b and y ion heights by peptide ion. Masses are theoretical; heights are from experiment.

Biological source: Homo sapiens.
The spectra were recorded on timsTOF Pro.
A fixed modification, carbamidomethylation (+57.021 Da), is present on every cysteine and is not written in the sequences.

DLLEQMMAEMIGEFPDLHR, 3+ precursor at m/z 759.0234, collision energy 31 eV
229.118 ... 515 "b_2" | 342.202 ... 999 "b_3" | 471.245 ... 677 "b_4" | 599.304 ... 379 "b_5" | 607.803 ... 329 "y_10++"
637.342 ... 465 "y_5" | 672.324 ... 242 "y_11++" | 707.843 ... 744 "y_12++" | 730.344 ... 465 "b_6" | 838.883 ... 478 "y_14++"
902.913 ... 155 "y_15++" | 967.434 ... 664 "y_16++" | 970.474 ... 174 "y_8" | 1023.976 ... 937 "y_17++"

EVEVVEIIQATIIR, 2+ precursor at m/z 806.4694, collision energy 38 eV
229.118 ... 521 "b_2" | 288.203 ... 493 "y_2" | 358.161 ... 591 "b_3" | 401.287 ... 383 "y_3" | 457.229 ... 999 "b_4"
502.335 ... 64 "y_4" | 556.298 ... 288 "b_5" | 573.372 ... 208 "y_5" | 685.340 ... 343 "b_6" | 701.430 ... 441 "y_6"
798.424 ... 533 "b_7" | 814.515 ... 469 "y_7" | 911.508 ... 310 "b_8" | 927.599 ... 386 "y_8" | 1056.641 ... 273 "y_9"
1110.604 ... 270 "b_10" | 1155.710 ... 493 "y_10" | 1211.652 ... 135 "b_11" | 1254.778 ... 254 "y_11" | 1383.821 ... 273 "y_12"

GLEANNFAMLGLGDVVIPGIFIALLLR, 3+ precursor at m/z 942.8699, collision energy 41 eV
300.155 ... 361 "b_3" | 401.287 ... 907 "y_3" | 514.371 ... 999 "y_4" | 556.863 ... 836 "y_10++" | 585.408 ... 936 "y_5"
599.278 ... 751 "b_6" | 613.405 ... 588 "y_11++" | 698.492 ... 446 "y_6" | 746.347 ... 567 "b_7" | 817.384 ... 170 "b_8"
845.561 ... 652 "y_7" | 948.424 ... 220 "b_9" | 1061.508 ... 142 "b_10" | 1112.719 ... 680 "y_10" | 1225.803 ... 64 "y_11"
1502.731 ... 305 "b_15"

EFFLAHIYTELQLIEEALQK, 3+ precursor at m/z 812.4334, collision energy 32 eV
388.255 ... 474 "y_3" | 459.293 ... 737 "y_4" | 472.277 ... 508 "y_8++" | 588.335 ... 614 "y_5" | 608.308 ... 703 "b_5"
626.306 ... 419 "b_10++" | 682.848 ... 508 "b_11++" | 717.378 ... 619 "y_6" | 746.877 ... 999 "b_12++" | 789.425 ... 603 "y_13++"
803.419 ... 938 "b_13++" | 830.462 ... 558 "y_7" | 858.451 ... 731 "b_7" | 859.961 ... 893 "b_14++" | 943.546 ... 218 "y_8"
950.015 ... 491 "y_16++" | 989.004 ... 474 "b_16++" | 1021.514 ... 140 "b_8" | 1024.522 ... 324 "b_17++" | 1071.604 ... 564 "y_9"
1251.604 ... 156 "b_10" | 1364.688 ... 301 "b_11"

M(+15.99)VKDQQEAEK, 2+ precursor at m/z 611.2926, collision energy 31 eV
276.155 ... 387 "y_2" | 347.193 ... 818 "y_3" | 476.235 ... 343 "y_4" | 604.294 ... 999 "y_5" | 732.352 ... 680 "y_6"
746.350 ... 436 "b_6" | 847.379 ... 264 "y_7" | 875.393 ... 367 "b_7" | 946.430 ... 313 "b_8"

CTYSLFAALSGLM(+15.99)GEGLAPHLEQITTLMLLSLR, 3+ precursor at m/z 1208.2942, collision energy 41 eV
375.235 ... 917 "y_3" | 625.265 ... 453 "b_5" | 772.333 ... 999 "b_6" | 845.528 ... 556 "y_7" | 914.408 ... 391 "b_8"
918.524 ... 937 "y_16++" | 1027.492 ... 690 "b_9" | 1114.524 ... 124 "b_10"

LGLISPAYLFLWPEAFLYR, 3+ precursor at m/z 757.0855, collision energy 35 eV
284.197 ... 911 "b_3" | 397.281 ... 294 "b_4" | 448.237 ... 999 "y_7++" | 451.266 ... 617 "y_3" | 541.277 ... 558 "y_8++"
598.335 ... 264 "y_4" | 652.403 ... 488 "b_7" | 669.372 ... 176 "y_5" | 798.414 ... 264 "y_6" | 815.466 ... 464 "b_8"
895.467 ... 517 "y_7" | 928.550 ... 405 "b_9" | 936.988 ... 505 "y_15++" | 1075.619 ... 341 "b_10" | 1081.547 ... 188 "y_8"
1194.631 ... 359 "y_9" | 1341.699 ... 329 "y_10"